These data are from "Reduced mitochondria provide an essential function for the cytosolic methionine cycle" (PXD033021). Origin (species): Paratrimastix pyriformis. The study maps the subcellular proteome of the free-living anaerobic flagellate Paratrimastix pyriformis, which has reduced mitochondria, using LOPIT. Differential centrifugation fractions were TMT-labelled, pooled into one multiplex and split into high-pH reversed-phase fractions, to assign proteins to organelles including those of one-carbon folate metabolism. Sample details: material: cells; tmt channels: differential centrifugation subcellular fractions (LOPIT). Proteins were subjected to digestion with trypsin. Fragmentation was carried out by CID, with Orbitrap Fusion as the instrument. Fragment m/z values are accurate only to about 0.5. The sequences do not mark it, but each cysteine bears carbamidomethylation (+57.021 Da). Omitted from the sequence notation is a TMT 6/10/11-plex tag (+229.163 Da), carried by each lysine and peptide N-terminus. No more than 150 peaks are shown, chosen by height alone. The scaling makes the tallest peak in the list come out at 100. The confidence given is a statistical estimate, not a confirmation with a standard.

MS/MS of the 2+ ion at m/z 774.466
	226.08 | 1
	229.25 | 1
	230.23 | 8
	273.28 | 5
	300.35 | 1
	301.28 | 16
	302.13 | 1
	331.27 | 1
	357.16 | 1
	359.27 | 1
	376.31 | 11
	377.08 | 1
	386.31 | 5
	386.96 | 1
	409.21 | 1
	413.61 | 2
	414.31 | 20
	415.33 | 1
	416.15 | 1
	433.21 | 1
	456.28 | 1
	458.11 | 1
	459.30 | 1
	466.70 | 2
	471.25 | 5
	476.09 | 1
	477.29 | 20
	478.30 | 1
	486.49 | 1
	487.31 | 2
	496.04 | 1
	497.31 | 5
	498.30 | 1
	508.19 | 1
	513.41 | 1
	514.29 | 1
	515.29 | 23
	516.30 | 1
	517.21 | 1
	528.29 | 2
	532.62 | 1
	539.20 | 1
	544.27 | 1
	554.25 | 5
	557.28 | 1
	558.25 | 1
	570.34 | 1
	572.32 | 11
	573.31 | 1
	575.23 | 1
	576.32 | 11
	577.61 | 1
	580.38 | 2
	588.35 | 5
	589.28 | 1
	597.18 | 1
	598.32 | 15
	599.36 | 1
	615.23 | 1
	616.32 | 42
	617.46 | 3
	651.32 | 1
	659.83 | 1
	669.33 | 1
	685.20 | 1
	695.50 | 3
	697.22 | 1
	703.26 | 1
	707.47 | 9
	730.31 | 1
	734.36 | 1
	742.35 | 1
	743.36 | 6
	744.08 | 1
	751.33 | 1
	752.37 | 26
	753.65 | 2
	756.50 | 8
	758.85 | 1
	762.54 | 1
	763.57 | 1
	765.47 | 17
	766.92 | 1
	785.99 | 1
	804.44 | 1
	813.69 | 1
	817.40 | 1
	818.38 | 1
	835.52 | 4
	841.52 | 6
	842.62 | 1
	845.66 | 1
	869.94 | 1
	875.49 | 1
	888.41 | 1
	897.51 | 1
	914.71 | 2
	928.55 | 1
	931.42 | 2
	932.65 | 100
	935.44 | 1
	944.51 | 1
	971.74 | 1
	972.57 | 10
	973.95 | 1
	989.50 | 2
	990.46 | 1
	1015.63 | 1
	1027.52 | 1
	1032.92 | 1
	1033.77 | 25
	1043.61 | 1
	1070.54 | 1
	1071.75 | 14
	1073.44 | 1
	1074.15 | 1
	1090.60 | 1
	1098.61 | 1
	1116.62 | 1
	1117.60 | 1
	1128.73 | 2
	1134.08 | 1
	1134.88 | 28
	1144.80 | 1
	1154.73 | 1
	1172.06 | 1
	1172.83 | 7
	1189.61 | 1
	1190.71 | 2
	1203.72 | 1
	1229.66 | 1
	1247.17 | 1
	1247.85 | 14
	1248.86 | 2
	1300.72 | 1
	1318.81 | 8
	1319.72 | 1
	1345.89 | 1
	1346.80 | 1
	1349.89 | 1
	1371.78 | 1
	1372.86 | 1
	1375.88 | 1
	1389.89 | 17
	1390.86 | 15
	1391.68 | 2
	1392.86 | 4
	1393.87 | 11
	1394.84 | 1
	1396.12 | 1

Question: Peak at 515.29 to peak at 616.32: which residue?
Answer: A residue mass of 101.05, that of threonine (T), matches the observed gap of 101.03.

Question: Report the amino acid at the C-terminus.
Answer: That is lysine (K).

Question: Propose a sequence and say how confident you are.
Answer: {"ALTTPQMVTK": "99%"}

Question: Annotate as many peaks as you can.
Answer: 932.65 (y6+), 616.32 (b4+), 1134.88 (y8+), 1033.77 (y7+), 515.29 (b3+), 477.29 (y2+), 414.31 (b2+), 765.47 (prec-H2O++), 301.28 (b1+), 598.32 (b4-H2O+), 1071.75 (b8+), 1247.85 (y9+), 576.32 (y3+), 376.31 (y1+), 972.57 (b7+), 707.47 (y4+), 1172.83 (b9+), 841.52 (b6+), 588.35 (a4+), 273.28 (a1+), 497.31 (b3-H2O+), 386.31 (a2+), 835.52 (y5+), 695.50 (b5-H2O+), 617.46 (b4+ 13C), 914.71 (y6-H2O+), 487.31 (a3+), 466.70 (y6++), 1248.86 (y9+ 13C), 599.36 (b4-H2O+ 13C), 415.33 (b2+ 13C), 478.30 (y2+ 13C), 516.30 (b3+ 13C), 842.62 (b6+ 13C), 498.30 (b3-H2O+ 13C)

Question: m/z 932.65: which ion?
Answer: m/z 932.65 is identified as y6+, representing the last 6 residues (PQMVTK), charge 1+.

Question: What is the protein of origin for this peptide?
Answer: Tenascin (PAPYR_951, A0ABQ8UT77), residues 1761 to 1770.